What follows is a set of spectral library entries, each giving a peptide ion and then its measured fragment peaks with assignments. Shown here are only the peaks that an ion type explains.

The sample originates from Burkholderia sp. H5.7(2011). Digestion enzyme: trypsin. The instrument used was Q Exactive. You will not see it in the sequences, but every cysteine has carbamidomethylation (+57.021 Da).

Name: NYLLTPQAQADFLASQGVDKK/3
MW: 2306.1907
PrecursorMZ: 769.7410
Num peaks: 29
199.181 10 int(LL-CO)
226.119 43 int(PQ)
227.176 12 int(LL)
250.119 100 a(2)
275.208 23 y(2)
278.114 55 b(2)
297.156 14 int(PQA)
373.187 9 b(3)-H2O
374.171 8 b(3)-NH3
390.236 11 y(3)
391.198 74 b(3)
425.214 12 int(PQAQ)
546.328 9 y(5)
761.417 20 y(7)
832.453 22 y(8)
843.437 11 y(16)-NH3++
851.944 56 y(16)++
893.958 7 y(17)-NH3++
902.470 18 y(17)++
945.541 13 y(9)
1092.605 12 y(10)
1093.608 12 y(10) 13C
1207.631 12 y(11)
1278.673 17 y(12)
1279.673 18 y(12) 13C
1406.730 8 y(13)
1407.737 12 y(13) 13C
1477.776 14 y(14)
1478.769 19 y(14) 13C
Estimated confidence: 0.99

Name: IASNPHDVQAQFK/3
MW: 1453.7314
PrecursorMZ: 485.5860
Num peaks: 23
101.072 13 imm Q
110.072 31 imm H
120.081 40 imm F
129.102 43 y(1)-H2O
130.087 19 y(1)-NH3
147.113 27 y(1)
157.134 52 a(2)
185.129 27 b(2)
202.082 12 int(SN)
207.125 10 int(PH-CO)
235.120 26 int(PH)
294.182 32 y(2)
350.146 10 int(PHD)
493.278 14 y(4)
535.275 100 y(9)++
621.337 13 y(5)
635.815 26 y(11)++
662.327 11 y(12)-H2O++
671.332 47 y(12)++
720.408 16 y(6)
835.433 53 y(7)
972.496 24 y(8)
1069.543 30 y(9)
Estimated confidence: 0.99

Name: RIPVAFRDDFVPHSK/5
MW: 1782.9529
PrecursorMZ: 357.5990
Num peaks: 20
129.103 9 y(1)-H2O
147.113 5 y(1)
183.150 4 int(IP-CO)
184.127 7 b(3)++
207.124 4 int(PH-CO)
211.144 4 int(IP)
225.098 4 int(HS)
234.145 8 y(2)
234.632 10 y(4)++
235.119 32 int(PH)
242.198 30 a(2)
270.193 100 b(2)
371.204 11 y(3)
438.318 2 a(4)
450.245 8 y(4)-H2O
466.313 5 b(4)
468.258 45 y(4)
534.231 8 int(FRDD)
624.309 4 y(10)++
659.831 4 y(11)++
Estimated confidence: 0.99

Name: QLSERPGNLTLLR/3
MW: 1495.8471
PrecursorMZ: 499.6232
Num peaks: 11
175.118 22 y(1)
214.154 14 a(2)
242.151 7 b(2)
401.284 19 y(3)
493.619 70 precursor-H2O+++
502.332 19 y(4)
520.321 7 y(9)++
584.841 7 y(10)++
628.357 100 y(11)++
684.895 14 y(12)++
883.522 14 y(8)
Estimated confidence: 0.99

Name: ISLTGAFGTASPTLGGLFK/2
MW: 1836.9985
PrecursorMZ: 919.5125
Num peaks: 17
129.103 30 y(1)-H2O
147.113 30 y(1)
173.129 34 a(2)
201.124 74 b(2)
230.114 66 int(TGA)
284.161 31 int(SLT-H2O)
294.181 47 y(2)
296.198 70 b(3)-H2O
302.172 38 int(SLT)
464.288 29 y(4)
521.308 94 y(5)
525.305 30 b(6)-H2O
634.392 27 y(6)
832.494 100 y(8)
990.564 52 y(10)
1148.638 87 y(12)
1295.708 35 y(13)
Estimated confidence: 0.99

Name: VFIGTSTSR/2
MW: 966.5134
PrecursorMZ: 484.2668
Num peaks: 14
72.082 86 imm V
86.097 93 imm L/I
120.081 73 imm F
175.120 17 y(1)
219.149 97 a(2)
247.144 62 b(2)
352.191 7 y(7)-H2O++
450.234 9 y(4)
551.279 12 y(5)
590.289 10 y(6)-H2O
608.300 100 y(6)
703.375 9 y(7)-H2O
721.385 87 y(7)
868.453 11 y(8)
Estimated confidence: 0.99